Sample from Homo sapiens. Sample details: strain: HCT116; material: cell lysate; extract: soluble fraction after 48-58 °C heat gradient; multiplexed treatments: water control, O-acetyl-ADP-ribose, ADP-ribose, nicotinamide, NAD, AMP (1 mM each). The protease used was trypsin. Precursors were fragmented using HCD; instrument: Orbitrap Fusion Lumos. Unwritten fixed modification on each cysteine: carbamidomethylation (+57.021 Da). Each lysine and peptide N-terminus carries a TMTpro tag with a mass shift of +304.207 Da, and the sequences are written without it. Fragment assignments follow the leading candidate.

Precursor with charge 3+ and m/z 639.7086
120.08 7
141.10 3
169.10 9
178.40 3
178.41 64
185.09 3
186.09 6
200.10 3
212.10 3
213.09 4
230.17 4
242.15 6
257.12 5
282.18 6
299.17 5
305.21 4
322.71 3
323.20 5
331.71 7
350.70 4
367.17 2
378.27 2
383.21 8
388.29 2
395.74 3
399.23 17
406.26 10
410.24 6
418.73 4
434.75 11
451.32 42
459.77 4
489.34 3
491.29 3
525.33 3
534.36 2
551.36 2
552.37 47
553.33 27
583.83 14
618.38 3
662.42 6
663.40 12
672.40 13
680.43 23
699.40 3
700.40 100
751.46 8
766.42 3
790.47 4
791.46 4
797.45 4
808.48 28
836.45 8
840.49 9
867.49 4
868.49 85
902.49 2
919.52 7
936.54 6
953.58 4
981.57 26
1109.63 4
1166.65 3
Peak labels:
b3 700.40
b5 868.49
y2 552.37
y1 451.32
y5 808.48
b2 553.33
b6 981.57
y3 680.43
a3 672.40
y3-NH3 663.40
b1 406.26
a5 840.49
internal-PA 169.10
y4 751.46
immonium F 120.08
y3-H2O²⁺ 331.71
y6-NH3 919.52
y3-H2O 662.42
internal-QG 186.09
internal-PALQ 410.24
y6 936.54
internal-LQ 242.15
internal-PAL 282.18
internal-QGA 257.12
internal-LQG 299.17
b4 797.45
a6 953.58
y5-H2O 790.47
intact tag 305.21
y5-NH3 791.46
y6-H2O²⁺ 459.77
b7 1109.63
internal-PA-CO 141.10
internal-AQ 200.10
a2 525.33
b8 1166.65
y5-H2O²⁺ 395.74
y2-H2O 534.36
a1 378.27
Peptide matches:
1. TFFPALQGAQTK, 0.99
Modifications: only the fixed ones; Elemental formula: C77[13C]14H143N17[15N]4O23; Precursor mass error: +1.2 ppm; Cleavages seen: 11 of 11; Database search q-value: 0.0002; Source protein: Tryptophan--tRNA ligase, cytoplasmic (WARS1, P23381); Location: 338-349; Cleavage: one end was not made by the enzyme; Order not shown by the fragments: none